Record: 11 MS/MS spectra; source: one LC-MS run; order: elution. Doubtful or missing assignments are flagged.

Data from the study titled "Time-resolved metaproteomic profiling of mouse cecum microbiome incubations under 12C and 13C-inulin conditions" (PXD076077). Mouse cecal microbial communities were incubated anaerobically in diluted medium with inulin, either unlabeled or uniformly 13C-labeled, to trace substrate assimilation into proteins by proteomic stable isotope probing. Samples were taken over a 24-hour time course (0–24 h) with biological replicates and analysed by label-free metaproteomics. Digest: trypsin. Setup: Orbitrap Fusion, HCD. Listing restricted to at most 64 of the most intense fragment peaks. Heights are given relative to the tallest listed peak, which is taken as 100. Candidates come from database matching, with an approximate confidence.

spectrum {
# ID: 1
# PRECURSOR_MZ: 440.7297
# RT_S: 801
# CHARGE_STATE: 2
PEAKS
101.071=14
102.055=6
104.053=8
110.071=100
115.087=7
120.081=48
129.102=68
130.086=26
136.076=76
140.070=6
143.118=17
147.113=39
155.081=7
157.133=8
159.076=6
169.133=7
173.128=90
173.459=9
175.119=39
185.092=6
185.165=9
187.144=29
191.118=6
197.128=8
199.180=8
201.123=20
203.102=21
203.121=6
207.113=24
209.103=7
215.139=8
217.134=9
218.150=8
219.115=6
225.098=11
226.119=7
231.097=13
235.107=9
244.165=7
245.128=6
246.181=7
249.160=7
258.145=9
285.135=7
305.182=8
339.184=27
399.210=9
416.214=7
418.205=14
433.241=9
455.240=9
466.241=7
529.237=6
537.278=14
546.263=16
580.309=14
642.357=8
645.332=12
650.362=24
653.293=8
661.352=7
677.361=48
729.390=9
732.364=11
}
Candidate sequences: {"TELAQYR": "low"}
Fragment annotation: 136.076 is immonium Y, 175.119 is y1, 650.362 is y5, 203.102 is a2, 537.278 is y4, 101.071 is immonium Q, 231.097 is b2, 466.241 is y3, 102.055 is immonium E

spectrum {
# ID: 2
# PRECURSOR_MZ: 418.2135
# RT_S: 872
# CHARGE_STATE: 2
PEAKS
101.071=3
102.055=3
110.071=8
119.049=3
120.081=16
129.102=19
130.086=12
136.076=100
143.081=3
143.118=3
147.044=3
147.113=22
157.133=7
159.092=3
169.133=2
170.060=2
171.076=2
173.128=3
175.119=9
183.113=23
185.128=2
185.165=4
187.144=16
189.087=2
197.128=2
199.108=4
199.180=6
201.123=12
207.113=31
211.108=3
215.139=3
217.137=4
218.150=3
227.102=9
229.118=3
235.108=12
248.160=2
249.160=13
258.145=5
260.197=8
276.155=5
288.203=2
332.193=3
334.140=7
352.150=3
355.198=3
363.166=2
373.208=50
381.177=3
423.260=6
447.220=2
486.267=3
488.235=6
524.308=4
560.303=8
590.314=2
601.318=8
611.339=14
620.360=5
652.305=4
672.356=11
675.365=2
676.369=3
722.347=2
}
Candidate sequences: {"YAIDPEK": "very high"}
Fragment annotation: 136.076 is immonium Y, 373.208 is y3, 207.113 is a2, 147.113 is y1, 129.102 is y1-H2O, 235.108 is b2, 130.086 is y1-NH3, 201.123 is int. ID-CO, 672.356 is y6, 227.102 is int. PE, 601.318 is y5, 157.133 is int. AI-CO, 488.235 is y4, 276.155 is y2, 258.145 is y2-H2O, 199.108 is int. PE-CO, 355.198 is y3-H2O, 102.055 is immonium E, 229.118 is int. ID, 185.128 is int. AI

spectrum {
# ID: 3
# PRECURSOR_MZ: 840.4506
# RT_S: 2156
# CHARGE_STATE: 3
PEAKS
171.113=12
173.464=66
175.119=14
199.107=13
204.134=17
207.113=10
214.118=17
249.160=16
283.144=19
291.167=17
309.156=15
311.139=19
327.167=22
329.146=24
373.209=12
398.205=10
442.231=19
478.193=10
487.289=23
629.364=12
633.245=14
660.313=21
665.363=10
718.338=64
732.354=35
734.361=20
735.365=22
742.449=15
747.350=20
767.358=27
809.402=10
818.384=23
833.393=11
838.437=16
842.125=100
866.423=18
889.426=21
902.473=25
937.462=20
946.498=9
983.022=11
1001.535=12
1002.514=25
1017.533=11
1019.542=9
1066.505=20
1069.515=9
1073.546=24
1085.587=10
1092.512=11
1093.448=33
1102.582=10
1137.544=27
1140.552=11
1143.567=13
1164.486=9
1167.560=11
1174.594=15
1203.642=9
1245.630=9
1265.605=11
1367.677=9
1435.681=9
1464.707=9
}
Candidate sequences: {"AEQIIKEDKELHDEVIAAPVSGK": "high"}
Fragment annotation: 329.146 is b3, 487.289 is y5, 442.231 is b4, 311.139 is b3-H2O, 204.134 is y2, 291.167 is y3, 742.449 is y8, 373.209 is y4-NH3, 629.364 is y7, 983.022 is y18 2+, 1085.587 is y11
Another precursor seems to contribute: VNPTQAEAVTM(ox)AC(cam)LR (2+), giving 175.119 is y1, 214.118 is b2, 767.358 is y6, 866.423 is y7, 937.462 is y8, 1066.505 is y9, 1137.544 is y10, 1265.605 is y11

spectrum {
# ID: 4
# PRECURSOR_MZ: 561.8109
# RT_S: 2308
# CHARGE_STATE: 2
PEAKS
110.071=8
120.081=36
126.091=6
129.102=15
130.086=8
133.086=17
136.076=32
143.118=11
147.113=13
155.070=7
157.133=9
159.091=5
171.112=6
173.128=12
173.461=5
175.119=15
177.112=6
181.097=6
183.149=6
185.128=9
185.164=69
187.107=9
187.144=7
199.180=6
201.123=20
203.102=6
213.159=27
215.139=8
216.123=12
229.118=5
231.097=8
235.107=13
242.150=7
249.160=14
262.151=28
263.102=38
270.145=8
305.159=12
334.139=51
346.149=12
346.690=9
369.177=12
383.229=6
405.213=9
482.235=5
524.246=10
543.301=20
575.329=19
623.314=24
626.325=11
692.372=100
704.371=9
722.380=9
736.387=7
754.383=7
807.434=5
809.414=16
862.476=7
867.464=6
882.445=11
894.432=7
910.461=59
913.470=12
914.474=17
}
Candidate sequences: {"VITSVVFDSR": "high"}
Fragment annotation: 185.164 is a2, 910.461 is y8, 120.081 is immonium F, 262.151 is y2, 213.159 is b2, 623.314 is y5, 809.414 is y7, 175.119 is y1, 524.246 is y4, 405.213 is y7 2+, 722.380 is y6, 704.371 is y6-H2O, 383.229 is b4-H2O

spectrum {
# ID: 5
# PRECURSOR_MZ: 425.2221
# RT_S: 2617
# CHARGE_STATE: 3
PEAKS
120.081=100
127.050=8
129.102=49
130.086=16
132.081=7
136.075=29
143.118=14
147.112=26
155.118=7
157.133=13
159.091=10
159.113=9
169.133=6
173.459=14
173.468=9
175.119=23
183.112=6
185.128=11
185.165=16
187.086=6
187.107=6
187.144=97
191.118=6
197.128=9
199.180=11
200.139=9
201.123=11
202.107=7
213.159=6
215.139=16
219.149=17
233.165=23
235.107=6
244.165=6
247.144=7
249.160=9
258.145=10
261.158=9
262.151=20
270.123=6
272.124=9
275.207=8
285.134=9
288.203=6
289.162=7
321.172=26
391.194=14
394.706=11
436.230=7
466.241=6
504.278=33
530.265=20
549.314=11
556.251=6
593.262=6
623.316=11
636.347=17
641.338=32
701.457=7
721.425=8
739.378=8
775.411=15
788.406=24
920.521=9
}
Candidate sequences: {"TLGDVFHIESR": "very high"}
Fragment annotation: 120.081 is immonium F, 187.144 is a2, 504.278 is y4, 641.338 is y5, 321.172 is y5 2+, 788.406 is y6, 175.119 is y1, 530.265 is y9 2+, 262.151 is y2, 219.149 is int. VF-CO, 215.139 is b2, 391.194 is y3, 394.706 is y6 2+, 197.128 is b2-H2O, 272.124 is int. GDV, 285.134 is int. FH, 247.144 is int. VF, 244.165 is a3

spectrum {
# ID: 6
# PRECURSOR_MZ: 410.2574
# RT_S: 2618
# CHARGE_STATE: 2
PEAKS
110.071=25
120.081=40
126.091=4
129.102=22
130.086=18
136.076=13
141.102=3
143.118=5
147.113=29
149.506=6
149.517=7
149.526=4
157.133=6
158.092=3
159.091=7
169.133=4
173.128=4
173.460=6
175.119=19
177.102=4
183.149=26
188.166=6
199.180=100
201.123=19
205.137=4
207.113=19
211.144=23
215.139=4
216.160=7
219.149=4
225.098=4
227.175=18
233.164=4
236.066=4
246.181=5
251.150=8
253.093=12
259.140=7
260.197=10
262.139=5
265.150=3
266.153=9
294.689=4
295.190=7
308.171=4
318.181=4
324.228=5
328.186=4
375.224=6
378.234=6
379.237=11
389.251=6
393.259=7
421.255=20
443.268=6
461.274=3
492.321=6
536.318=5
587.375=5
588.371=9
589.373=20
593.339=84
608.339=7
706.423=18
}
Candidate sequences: {"ILGFLTR": "very low", "IIGFITR": "very low", "LLGFLTR": "very low", "LIGFLTR": "very low"}
The sequence fits with Ile and with Leu.
Fragment annotation (first sequence): 199.180 is a2, 593.339 is y5, 120.081 is immonium F, 175.119 is y1, 227.175 is b2, 706.423 is y6, 259.140 is y2-NH3, 389.251 is y3, 536.318 is y4, 318.181 is int. LGF, 158.092 is y1-NH3

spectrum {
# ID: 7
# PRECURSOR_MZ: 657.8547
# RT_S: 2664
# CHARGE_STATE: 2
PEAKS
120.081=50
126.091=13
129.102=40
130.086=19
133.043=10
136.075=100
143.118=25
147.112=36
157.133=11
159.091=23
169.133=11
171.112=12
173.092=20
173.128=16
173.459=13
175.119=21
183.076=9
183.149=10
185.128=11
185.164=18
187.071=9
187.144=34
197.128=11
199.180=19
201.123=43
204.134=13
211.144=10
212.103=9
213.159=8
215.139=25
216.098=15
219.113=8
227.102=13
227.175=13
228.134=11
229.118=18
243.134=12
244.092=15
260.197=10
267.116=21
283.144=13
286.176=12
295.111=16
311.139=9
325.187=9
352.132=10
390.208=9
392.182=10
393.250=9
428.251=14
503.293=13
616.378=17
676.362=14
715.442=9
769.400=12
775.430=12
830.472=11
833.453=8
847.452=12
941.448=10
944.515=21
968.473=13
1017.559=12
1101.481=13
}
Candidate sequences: {"EAGLNDITLVGGR": "moderate"}
Fragment annotation: 175.119 is y1, 944.515 is y9, 173.092 is a2, 830.472 is y8, 183.076 is b2-H2O, 715.442 is y7

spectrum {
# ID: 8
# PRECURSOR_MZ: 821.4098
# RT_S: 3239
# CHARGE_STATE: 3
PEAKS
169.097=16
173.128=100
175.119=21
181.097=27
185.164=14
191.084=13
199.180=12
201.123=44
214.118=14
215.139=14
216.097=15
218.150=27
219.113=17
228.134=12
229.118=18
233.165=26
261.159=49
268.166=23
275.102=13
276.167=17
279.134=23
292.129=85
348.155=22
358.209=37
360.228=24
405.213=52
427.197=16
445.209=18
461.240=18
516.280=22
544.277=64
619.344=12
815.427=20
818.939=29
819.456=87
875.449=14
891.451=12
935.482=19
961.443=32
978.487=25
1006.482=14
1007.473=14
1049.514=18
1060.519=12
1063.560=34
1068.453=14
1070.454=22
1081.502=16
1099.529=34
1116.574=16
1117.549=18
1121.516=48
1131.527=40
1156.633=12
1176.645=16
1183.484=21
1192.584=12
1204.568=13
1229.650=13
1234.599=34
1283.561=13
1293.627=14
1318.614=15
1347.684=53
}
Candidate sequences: unknown

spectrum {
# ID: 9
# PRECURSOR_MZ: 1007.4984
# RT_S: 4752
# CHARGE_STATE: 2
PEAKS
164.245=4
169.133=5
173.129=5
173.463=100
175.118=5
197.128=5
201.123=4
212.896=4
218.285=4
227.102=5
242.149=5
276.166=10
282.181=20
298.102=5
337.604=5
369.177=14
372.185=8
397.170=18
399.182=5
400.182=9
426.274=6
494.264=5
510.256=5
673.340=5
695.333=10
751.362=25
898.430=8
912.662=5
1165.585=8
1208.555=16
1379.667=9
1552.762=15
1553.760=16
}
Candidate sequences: no confident match

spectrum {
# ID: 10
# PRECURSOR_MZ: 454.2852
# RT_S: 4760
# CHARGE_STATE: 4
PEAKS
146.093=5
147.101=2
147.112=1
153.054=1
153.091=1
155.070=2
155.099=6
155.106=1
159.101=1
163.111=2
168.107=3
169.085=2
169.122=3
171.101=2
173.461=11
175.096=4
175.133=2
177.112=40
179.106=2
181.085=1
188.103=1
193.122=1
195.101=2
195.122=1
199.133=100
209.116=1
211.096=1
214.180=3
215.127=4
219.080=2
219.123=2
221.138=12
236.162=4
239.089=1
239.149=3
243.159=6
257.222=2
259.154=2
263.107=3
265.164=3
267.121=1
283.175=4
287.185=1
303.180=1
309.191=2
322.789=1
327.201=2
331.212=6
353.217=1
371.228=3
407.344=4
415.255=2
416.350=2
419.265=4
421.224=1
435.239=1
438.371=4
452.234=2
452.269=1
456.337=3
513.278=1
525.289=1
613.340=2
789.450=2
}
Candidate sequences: none found

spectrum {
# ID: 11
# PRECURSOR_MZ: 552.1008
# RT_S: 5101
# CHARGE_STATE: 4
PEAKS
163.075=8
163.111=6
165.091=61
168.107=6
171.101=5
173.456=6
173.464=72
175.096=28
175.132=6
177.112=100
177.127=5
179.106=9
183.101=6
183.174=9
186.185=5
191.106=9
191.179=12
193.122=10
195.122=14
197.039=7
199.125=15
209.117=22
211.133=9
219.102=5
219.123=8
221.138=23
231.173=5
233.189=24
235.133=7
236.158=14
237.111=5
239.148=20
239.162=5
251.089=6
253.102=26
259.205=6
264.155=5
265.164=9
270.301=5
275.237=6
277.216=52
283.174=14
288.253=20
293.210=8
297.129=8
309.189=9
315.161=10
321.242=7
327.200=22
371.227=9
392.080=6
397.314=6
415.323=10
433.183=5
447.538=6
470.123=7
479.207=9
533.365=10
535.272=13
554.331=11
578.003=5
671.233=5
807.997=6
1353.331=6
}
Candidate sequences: no reliable match